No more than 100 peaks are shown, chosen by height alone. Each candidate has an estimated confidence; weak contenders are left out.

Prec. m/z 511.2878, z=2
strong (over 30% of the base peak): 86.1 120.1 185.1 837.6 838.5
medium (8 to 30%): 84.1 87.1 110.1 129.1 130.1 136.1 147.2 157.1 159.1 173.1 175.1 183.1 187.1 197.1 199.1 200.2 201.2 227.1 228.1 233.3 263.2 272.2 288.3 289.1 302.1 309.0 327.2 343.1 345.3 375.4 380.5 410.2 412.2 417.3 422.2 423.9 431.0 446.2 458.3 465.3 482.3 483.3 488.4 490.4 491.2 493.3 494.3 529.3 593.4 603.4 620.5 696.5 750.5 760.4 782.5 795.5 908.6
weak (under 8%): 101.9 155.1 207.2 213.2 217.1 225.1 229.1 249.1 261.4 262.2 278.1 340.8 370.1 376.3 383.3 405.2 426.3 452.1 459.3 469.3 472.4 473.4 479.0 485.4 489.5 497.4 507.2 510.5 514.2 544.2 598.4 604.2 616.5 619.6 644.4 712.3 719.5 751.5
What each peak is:
175.1  y1
262.2  y2
375.4  y3
490.4  y4
603.4  y5
750.5  y6
837.6  y7
908.6  y8
185.1  b2
272.2  b3
120.1  imm. F
751.5  y6 iso1
838.5  y7 iso1
Peptide matches:
  IASFLDLSR	near certain, 99%
Formula: C46H76N12O14
Monoisotopic mass: 1020.5604 Da
Explained intensity: 24%
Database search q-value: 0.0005
Measured neutral mass: 1020.561 Da

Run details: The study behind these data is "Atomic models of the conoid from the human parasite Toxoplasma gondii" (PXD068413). Source organism: Toxoplasma gondii. Protease: trypsin. The mass spectrometer was Orbitrap Eclipse. Fragment m/z values are accurate only to about 0.5.